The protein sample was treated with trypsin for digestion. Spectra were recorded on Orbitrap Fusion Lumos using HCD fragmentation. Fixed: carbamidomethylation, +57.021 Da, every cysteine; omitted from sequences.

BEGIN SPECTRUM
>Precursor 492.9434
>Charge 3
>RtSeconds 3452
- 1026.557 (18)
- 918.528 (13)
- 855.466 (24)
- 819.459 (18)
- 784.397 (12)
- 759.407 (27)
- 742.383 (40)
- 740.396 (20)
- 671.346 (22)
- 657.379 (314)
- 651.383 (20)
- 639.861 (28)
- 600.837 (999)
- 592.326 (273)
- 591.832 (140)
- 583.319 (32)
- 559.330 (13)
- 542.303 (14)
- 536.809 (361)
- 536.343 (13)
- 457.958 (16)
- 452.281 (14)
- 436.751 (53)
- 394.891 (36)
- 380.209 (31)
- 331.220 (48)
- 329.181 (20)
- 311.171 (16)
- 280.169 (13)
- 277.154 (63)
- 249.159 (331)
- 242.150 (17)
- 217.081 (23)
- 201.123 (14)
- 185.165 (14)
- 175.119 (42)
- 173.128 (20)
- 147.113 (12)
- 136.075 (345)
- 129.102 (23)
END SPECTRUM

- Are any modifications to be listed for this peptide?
  The answer is no.

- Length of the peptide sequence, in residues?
  12 residues in total.

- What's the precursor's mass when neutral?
  With 1.00728 as the proton mass, (m/z − 1.00728) × 3 = 1475.808 Da.

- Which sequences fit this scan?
    YLQSLLAEVERR (0.99)

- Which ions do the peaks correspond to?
  600.84: y10++
536.81: y9++
136.08: immonium Y
249.16: a2
657.38: y11++
592.33: y10-NH3++
591.83: y10-H2O++
277.15: b2
436.75: y7++
331.22: y2
175.12: y1
742.38: y6-NH3
380.21: y6++
759.41: y6
855.47: y7-NH3
671.35: y5-NH3
173.13: int. SL-CO
329.18: int. LQS
242.15: int. LQ
311.17: int. LQS-H2O
542.30: y4-NH3
201.12: int. SL
559.33: y4
280.17: y4++

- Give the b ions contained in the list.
  b2.